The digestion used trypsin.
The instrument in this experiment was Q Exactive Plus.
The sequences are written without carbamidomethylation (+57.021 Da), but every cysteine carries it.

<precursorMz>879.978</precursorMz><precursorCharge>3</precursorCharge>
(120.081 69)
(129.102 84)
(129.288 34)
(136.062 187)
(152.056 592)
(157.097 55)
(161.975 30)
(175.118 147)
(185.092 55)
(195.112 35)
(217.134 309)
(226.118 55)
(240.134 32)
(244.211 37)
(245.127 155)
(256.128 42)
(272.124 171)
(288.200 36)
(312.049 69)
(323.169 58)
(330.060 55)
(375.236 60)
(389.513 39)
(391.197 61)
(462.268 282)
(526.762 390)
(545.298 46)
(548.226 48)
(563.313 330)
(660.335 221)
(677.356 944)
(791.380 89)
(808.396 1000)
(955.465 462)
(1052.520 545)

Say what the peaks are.
175.118 is y1; 288.200 is y2; 375.236 is y3; 462.268 is y4; 563.313 is y5; 677.356 is y6; 808.396 is y7; 955.465 is y8; 1052.520 is y9; 526.762 is y9 2+; 157.097 is b2; 272.124 is b3; 548.226 is b5; 545.298 is y5-H2O; 660.335 is y6-NH3; 791.380 is y7-NH3; 129.102 is a2; 217.134 is internal-PF-CO; 245.127 is internal-PF; 120.081 is imm F

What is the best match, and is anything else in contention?
GVDFES(+79.97)S(+79.97)EDDDDDPFMNTSSLR
Confidence: 99%